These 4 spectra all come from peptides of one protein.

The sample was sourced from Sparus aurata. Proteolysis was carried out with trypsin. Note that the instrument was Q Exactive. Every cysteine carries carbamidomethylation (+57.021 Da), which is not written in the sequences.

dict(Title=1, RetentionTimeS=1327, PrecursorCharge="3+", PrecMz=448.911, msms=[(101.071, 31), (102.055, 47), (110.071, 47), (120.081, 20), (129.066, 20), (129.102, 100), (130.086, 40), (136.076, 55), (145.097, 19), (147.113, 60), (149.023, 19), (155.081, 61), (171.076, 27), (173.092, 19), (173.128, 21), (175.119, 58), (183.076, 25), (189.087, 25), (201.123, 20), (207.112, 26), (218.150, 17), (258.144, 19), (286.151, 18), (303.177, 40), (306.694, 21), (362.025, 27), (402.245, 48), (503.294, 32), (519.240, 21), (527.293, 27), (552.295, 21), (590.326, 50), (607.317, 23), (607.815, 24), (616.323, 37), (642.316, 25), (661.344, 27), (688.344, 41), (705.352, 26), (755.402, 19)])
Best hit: LQRELDSTVQR (0.99)
Explained peaks: imm(Q) (101.071); imm(E) (102.055); y1 (175.119); y2-NH3 (286.151); y2 (303.177); y3 (402.245); y4 (503.294); b4 (527.293); y9++ (552.295); y5 (590.326); y10-H2O++ (607.317); y10-NH3++ (607.815); y10++ (616.323); y6 (705.352); b6 (755.402)

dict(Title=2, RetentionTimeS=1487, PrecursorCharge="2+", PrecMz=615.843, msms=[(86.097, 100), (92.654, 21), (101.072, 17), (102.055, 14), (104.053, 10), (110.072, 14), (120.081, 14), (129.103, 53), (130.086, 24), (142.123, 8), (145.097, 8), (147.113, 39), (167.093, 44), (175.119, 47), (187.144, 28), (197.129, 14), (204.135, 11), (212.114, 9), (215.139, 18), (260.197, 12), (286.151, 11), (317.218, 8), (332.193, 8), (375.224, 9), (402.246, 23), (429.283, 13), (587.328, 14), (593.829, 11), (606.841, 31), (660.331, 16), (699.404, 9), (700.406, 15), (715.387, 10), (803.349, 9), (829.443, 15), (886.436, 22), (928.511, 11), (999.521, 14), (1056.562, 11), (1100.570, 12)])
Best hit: ITLSREEVQR (0.99)
Explained peaks: imm(L/I) (86.097); imm(Q) (101.072); imm(E) (102.055); y1 (175.119); a2 (187.144); b2-H2O (197.129); b2 (215.139); y2-NH3 (286.151); y3 (402.246); precursor-H2O++ (606.841); y5 (660.331); b6 (700.406); b7 (829.443); y7-NH3 (886.436); b8 (928.511); y8-NH3 (999.521); b9 (1056.562); y9-NH3 (1100.570)

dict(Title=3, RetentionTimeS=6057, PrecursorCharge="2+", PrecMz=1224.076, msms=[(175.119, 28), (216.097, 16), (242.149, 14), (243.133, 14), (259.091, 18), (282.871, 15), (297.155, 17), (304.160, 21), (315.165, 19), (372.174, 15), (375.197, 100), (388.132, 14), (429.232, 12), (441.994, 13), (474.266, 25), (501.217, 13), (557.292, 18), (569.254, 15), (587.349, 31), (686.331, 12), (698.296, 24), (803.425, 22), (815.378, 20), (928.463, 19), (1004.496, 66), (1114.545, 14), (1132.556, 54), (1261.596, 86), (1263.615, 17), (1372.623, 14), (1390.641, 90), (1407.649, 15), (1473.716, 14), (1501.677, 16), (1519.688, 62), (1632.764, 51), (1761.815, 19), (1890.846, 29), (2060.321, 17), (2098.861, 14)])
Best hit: VSQLEEELEEEQSNSELVAER (0.99)
Explained peaks: y1 (175.119); SQ internal (216.097); QL internal (242.149); LE internal (243.133); EE internal (259.091); b3-H2O (297.155); y2 (304.160); b3 (315.165); LEE internal (372.174); y3 (375.197); EEE internal (388.132); SELV internal (429.232); y4 (474.266); LEEE internal (501.217); b5 (557.292); y5 (587.349); b6 (686.331); y7 (803.425); b7 (815.378); b8 (928.463); y9 (1004.496); y10-H2O (1114.545); y10 (1132.556); y11 (1261.596); y12-H2O (1372.623); y12 (1390.641); y13-H2O (1501.677); y13 (1519.688); y14 (1632.764); y15 (1761.815); y16 (1890.846)

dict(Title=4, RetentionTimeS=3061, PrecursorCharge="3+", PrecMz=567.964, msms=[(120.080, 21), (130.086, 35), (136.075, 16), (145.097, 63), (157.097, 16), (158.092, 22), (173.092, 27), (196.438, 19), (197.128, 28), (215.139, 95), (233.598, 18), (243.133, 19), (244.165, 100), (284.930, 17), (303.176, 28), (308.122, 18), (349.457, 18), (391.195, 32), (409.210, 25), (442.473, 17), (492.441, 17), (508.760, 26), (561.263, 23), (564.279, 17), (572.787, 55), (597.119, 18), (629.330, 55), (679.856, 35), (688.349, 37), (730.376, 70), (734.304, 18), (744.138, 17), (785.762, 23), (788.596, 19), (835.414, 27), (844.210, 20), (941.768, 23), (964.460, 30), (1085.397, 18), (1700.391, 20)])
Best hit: EITTLQGRLEEEGAR (0.99)
Explained peaks: y1-NH3 (158.092); a2 (215.139); b2 (243.133); y3 (303.176); y9++ (508.760); y5 (561.263); y10-NH3++ (564.279); y10++ (572.787); y11++ (629.330); y12++ (679.856); y13++ (730.376)

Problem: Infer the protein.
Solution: Myosin-10-like (myh14, A0A671X9Y8).